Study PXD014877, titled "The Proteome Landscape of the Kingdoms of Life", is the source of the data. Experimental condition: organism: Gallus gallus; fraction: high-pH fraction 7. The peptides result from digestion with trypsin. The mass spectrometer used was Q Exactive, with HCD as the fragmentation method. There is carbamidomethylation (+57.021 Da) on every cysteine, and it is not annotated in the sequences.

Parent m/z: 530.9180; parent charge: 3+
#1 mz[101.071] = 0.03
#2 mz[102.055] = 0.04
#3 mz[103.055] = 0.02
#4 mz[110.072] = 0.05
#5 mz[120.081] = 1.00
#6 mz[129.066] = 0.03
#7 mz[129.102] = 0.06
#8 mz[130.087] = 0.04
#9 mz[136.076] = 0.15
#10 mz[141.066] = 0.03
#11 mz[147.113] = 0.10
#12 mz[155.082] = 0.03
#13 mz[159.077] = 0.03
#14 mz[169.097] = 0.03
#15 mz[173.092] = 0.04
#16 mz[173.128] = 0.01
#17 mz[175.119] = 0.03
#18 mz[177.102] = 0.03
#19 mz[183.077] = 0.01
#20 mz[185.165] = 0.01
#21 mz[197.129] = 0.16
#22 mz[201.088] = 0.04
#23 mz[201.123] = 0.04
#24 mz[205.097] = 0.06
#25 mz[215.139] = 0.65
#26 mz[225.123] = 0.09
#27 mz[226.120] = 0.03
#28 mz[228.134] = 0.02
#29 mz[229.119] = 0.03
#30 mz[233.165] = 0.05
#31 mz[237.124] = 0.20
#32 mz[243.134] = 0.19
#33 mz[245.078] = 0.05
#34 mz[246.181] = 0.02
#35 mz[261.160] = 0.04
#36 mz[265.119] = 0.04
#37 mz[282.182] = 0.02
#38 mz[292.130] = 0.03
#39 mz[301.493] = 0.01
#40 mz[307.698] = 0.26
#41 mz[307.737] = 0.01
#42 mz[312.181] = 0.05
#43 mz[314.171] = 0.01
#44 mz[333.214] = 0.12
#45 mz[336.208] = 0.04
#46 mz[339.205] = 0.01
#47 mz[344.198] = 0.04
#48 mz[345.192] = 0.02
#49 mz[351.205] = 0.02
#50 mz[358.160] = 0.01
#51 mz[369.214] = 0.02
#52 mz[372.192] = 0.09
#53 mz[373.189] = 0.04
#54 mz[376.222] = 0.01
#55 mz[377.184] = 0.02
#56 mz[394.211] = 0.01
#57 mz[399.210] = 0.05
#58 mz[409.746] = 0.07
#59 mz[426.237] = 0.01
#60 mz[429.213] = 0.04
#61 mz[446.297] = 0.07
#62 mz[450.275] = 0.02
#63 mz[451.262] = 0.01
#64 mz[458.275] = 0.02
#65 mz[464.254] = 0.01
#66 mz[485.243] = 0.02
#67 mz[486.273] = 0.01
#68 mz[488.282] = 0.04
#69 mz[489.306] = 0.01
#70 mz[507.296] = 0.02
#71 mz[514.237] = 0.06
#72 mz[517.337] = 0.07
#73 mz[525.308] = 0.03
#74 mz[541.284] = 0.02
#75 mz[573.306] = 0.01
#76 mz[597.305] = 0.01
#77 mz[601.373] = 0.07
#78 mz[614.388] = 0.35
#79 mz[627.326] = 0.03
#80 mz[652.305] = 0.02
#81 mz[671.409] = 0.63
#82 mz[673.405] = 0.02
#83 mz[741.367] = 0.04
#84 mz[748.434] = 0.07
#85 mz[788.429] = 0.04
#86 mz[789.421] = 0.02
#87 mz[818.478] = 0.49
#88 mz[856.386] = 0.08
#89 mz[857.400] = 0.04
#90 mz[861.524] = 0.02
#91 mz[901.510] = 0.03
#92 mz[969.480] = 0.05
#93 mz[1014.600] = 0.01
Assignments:
175.12 → y1
312.18 → y2
399.21 → y3
514.24 → y4
627.33 → y5
741.37 → y6
856.39 → y7
969.48 → y8
485.24 → y8 2+
265.12 → b2
237.12 → a2
102.06 → imm(E)
110.07 → imm(H)
136.08 → imm(Y)
Hits:
#1 TYEDILDNLDSHR (0.90)
Modified residues: none; Molecular formula: C67H103N19O26; Matched intensity: 13%; Backbone bonds with an ion: 9 of 12; From protein: Sulfurtransferase (MPST, A0A8V0YPU2); Location: 215-227; Measured neutral mass: 1589.732 Da; Order not fixed by the main ion series: T1-Y2, E3-I5